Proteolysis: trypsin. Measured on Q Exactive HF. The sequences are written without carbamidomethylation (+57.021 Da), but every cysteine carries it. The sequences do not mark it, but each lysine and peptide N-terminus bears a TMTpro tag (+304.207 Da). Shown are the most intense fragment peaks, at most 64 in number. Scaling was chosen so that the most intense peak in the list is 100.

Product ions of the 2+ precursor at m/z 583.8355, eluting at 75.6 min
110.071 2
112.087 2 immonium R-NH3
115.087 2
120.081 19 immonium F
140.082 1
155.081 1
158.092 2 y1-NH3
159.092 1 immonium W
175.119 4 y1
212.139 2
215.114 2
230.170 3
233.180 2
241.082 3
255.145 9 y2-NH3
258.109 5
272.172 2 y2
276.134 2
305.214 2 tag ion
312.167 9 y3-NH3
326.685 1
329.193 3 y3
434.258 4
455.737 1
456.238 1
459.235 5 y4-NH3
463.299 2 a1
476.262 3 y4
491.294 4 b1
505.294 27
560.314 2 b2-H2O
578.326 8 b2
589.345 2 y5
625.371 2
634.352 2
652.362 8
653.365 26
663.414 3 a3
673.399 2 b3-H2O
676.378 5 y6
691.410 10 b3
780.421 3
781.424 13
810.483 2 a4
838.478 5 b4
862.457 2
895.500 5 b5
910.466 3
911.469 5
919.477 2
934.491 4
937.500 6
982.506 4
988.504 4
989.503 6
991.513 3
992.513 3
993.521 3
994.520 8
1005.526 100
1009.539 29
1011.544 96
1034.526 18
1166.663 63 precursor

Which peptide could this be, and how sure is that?
#1 WSLFGPR (99%)

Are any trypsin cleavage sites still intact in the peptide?
It has none.

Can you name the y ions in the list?
y1, y2, y3, y4, y5 and y6.